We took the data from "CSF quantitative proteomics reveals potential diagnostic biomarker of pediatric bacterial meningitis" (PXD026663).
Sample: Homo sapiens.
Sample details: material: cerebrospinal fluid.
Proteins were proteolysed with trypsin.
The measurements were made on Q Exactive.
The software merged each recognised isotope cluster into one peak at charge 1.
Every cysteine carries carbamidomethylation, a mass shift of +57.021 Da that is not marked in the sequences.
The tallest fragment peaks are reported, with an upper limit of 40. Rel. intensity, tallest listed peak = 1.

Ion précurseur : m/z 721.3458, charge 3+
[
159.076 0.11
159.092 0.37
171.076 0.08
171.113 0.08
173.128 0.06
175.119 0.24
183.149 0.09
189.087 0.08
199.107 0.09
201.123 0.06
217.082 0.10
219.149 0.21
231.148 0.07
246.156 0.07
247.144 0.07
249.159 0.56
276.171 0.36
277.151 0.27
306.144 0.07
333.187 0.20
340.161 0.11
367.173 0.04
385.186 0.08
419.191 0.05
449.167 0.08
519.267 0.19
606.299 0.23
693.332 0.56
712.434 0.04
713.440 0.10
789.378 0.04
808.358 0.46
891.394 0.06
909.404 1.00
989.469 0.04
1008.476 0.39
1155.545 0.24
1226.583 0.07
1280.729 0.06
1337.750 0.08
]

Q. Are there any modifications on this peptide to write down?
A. No reportable modification.

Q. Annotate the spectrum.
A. 175.119 y1 +R | 246.156 y2 +A | 333.187 y3 +S | 519.267 y4 +W | 606.299 y5 +S | 693.332 y6 +S | 808.358 y7 +D | 909.404 y8 +T | 1008.476 y9 +V | 1155.545 y10 +F | 1226.583 y11 +A | 277.151 b2 +IY | 891.394 y8-H2O | 989.469 b9-H2O | 249.159 a2 | 159.076 internal SA | 171.076 internal TS-H2O | 171.113 internal PT-CO | 173.128 internal VT-CO | 189.087 internal TS | 199.107 internal PT | 201.123 internal VT | 217.082 internal TD | 219.149 internal FV-CO | 247.144 internal FV | 306.144 internal SAF | 367.173 internal PTW-H2O | 385.186 internal PTW | 159.092 W immonium

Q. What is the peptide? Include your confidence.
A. IYTSPTWSAFVTDSSWSAR
Conf.: 99%

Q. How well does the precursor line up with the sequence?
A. The error is +1.8 ppm relative to the theoretical m/z of 721.3445.

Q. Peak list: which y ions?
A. y1, y2, y3, y4, y5, y6, y7, y8, y9, y10 and y11.

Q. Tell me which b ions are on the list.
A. b2.

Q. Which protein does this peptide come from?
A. Galectin-3-binding protein (LGALS3BP, Q08380), residues 408 to 426.